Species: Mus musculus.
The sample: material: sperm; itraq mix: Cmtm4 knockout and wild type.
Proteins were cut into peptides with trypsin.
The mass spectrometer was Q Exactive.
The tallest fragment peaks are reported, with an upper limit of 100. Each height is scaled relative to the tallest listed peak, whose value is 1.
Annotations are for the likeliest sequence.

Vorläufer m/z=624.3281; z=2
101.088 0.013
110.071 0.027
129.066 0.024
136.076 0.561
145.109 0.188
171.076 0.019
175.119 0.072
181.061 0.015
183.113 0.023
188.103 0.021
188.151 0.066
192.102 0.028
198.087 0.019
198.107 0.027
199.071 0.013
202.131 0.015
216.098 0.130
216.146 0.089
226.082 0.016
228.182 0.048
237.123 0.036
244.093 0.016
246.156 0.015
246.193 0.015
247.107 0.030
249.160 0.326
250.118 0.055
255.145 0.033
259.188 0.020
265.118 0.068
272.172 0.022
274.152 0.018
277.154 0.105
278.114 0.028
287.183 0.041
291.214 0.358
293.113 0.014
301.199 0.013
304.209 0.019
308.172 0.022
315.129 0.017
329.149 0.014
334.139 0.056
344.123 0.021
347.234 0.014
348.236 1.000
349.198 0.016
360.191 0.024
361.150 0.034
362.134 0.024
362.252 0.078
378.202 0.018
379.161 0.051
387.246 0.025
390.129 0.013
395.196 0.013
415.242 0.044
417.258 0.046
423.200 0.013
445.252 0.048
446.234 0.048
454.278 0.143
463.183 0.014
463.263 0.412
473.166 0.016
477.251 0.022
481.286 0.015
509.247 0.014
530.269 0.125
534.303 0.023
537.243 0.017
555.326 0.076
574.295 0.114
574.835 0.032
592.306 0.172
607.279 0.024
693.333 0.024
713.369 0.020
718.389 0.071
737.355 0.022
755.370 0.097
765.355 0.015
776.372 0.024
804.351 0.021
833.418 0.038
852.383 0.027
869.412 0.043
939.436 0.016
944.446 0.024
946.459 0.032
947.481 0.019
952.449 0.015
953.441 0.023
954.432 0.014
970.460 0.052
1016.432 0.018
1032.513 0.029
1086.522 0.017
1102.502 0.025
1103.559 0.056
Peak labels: 136.08 [imm Y], 145.11 [tag ion], 188.15 [a1], 216.15 [b1], 259.19 [a2], 287.18 [b2], 291.21 [y1], 315.13 [int(AQD)], 387.25 [a3], 415.24 [b3], 454.28 [y2], 530.27 [b4], 555.33 [y3], 693.33 [b5], 718.39 [y4], 776.37 [b6-H2O], 833.42 [y5], 939.44 [b7-H2O], 944.45 [y6-NH3], 1032.51 [y7]
Putative peptide: (+144.10)-AAQDYTYK(+144.10) (99%)
Formula: C51[13C]6H86N12[15N]2O17 | Precursor error: -1.7 ppm | Explained intensity: 32% | From protein: Sperm microtubule inner protein 6 (SPMIP6, Q2MH31) | Residues: 67-74